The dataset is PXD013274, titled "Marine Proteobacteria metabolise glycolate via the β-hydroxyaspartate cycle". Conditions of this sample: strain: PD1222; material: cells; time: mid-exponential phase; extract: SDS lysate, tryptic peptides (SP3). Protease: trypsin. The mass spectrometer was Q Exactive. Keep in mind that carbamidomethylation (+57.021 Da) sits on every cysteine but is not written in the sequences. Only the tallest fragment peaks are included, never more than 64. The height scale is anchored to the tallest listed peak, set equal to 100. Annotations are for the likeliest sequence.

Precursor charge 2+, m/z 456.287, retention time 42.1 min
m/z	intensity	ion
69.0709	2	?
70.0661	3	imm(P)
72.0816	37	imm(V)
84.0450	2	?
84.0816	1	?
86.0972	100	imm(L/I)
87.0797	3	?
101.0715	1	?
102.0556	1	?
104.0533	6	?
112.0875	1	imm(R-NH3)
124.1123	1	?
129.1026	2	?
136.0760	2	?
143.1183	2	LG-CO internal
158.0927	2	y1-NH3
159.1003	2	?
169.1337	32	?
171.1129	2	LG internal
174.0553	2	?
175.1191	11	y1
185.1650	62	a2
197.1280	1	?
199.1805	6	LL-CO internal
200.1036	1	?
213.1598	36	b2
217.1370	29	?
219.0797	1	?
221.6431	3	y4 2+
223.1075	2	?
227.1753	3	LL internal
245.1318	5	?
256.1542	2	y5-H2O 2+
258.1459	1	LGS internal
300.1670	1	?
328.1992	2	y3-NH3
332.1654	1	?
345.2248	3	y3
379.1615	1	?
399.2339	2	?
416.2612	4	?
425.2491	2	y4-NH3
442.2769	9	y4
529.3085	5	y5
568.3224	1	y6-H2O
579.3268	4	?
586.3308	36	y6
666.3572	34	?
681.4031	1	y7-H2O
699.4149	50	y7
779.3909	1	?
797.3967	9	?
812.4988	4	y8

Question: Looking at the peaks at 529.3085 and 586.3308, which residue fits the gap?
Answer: Delta = 57.0223; match: glycine (G) (residue mass 57.0215).

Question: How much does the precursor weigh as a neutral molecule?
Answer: In daltons, 910.559, from (m/z − 1.00728) × 2.

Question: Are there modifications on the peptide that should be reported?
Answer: Nope.

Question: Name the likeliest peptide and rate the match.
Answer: VLLGSPAVR
Estimated probability: 99%
Probable co-eluting peptide: IMSYAGLR [z=2] - b2 245.1318, b3 332.1654, y4 416.2612, y5 579.3268, y6 666.3572, y7 797.3967